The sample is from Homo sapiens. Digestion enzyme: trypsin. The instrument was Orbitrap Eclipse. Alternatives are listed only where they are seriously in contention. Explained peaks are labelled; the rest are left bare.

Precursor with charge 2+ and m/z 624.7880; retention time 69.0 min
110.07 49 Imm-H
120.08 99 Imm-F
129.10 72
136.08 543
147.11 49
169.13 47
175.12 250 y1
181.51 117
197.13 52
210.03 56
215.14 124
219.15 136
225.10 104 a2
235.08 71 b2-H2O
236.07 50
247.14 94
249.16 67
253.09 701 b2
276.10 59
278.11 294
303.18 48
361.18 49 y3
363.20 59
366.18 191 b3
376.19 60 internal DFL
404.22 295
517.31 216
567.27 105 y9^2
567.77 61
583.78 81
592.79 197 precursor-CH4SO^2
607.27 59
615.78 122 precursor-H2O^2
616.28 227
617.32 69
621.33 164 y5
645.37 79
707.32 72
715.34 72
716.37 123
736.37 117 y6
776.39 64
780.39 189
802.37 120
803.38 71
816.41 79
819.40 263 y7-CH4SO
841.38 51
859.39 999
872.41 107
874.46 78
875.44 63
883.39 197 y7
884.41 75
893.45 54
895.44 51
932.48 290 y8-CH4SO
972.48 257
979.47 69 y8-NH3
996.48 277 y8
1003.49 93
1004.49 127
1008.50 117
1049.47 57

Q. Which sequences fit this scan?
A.
1. DHLM[Oxidation]DFLADR | 99%

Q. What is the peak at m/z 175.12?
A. Peak m/z 175.12 -> y1: the last residue (R), charge 1+.

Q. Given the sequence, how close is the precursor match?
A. Expected m/z 624.7875; deviation +0.8 ppm.